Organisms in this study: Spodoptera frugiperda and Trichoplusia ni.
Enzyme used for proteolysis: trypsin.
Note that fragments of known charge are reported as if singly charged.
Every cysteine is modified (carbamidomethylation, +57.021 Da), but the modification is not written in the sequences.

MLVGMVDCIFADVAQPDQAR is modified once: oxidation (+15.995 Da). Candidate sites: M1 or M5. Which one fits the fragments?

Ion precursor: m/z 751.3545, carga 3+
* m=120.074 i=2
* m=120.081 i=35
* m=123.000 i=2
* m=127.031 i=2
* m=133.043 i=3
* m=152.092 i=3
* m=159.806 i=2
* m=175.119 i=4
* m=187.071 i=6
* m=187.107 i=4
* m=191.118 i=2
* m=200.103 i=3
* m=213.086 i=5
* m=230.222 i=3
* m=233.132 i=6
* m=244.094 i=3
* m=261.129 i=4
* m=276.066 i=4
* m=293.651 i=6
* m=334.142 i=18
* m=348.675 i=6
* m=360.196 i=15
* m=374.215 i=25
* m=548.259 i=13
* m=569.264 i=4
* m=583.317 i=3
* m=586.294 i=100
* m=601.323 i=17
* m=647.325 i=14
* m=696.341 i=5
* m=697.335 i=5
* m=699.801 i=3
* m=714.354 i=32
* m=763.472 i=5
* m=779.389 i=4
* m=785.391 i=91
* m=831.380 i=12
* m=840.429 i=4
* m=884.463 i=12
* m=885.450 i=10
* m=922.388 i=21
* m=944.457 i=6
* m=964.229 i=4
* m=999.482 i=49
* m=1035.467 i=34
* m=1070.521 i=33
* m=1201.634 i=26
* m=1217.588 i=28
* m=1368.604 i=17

The site is M1: M(ox)LVGMVDCIFADVAQPDQAR. b2 at 261.129 and b3 at 360.196: consistent with M1, not with M5.

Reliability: 0.99
Fragment matches:
120.081: imm F
133.043: imm C(cam)
175.119: y1
187.071: internal AD
200.103: internal AQ
213.086: internal PD
233.132: a2
244.094: internal DQ
261.129: b2
276.066: internal DC
293.651: y5++
334.142: internal FAD
348.675: y6-H2O++
360.196: b3
374.215: y3
548.259: b5
569.264: y5-NH3
586.294: y5
647.325: b6
696.341: y6-H2O
697.335: y6-NH3
714.354: y6
785.391: y7
884.463: y8
922.388: b8
999.482: y9
1035.467: b9
1070.521: y10
1217.588: y11
1368.604: b12